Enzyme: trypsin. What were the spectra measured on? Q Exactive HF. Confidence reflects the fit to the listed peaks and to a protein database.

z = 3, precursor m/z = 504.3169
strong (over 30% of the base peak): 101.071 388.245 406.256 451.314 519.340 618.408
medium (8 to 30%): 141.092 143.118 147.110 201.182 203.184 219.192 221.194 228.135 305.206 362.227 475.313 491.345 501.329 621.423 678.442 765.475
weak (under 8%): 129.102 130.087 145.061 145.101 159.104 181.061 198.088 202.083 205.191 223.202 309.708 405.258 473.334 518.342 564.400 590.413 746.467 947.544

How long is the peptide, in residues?
Number of residues: 9.

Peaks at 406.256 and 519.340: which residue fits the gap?
Gap 113.084: leucine or isoleucine (L/I), residue mass 113.084.

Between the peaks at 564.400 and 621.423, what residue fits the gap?
A gap of 57.023 fits glycine (G), residue mass 57.021.

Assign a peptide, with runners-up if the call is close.
(itraq8)-TIVQSGGIK(itraq8) 0.99

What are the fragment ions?
451.314: y1, 564.400: y2, 621.423: y3, 678.442: y4, 765.475: y5, 406.256: b1, 519.340: b2, 618.408: b3, 746.467: b4, 947.544: b7, 501.329: b2-H2O, 491.345: a2, 590.413: a3, 145.061: internal SG, 202.083: internal SGG, 228.135: internal VQ, 101.071: imm(Q)